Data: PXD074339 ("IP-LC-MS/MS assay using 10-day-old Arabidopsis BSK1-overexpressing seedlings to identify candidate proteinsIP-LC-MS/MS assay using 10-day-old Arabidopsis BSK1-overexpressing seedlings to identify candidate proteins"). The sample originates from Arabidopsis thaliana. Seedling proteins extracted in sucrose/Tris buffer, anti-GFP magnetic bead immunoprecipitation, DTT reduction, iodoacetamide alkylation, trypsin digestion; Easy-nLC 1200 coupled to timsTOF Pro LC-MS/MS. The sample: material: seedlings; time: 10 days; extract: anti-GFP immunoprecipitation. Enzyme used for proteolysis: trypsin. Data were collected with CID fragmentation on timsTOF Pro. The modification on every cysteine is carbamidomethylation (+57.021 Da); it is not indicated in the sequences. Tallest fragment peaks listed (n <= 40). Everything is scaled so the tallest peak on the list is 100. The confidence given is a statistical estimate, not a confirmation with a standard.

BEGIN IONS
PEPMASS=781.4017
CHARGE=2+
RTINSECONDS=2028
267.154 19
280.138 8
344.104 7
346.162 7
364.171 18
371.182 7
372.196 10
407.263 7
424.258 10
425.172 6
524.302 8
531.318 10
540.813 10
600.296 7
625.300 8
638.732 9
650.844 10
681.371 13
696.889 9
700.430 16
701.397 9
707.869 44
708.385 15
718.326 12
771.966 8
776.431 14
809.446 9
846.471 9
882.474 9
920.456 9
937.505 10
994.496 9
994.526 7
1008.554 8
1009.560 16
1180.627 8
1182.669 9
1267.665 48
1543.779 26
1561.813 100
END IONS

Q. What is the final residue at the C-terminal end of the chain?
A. Lysine [K].

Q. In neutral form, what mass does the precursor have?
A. Subtract 1.00728 from the m/z and multiply the result by 2: 1560.789 Da.

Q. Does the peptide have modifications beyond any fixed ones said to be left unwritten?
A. Negative.

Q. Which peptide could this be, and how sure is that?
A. FFSATAQKLYEEK
Chance of being right: 0.99

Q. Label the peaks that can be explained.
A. y(6) = 809.446, y(7) = 937.505, y(8) = 1008.554, y(10) = 1180.627, y(11) = 1267.665, y(12)(2+) = 707.869, b(6) = 625.300, b(3)-H2O = 364.171, a(2) = 267.154

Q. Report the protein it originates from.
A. DEAD-box ATP-dependent RNA helicase 3, chloroplastic (RH3, Q8L7S8), residues 506 to 518; it is shared, with other genes numbering 3.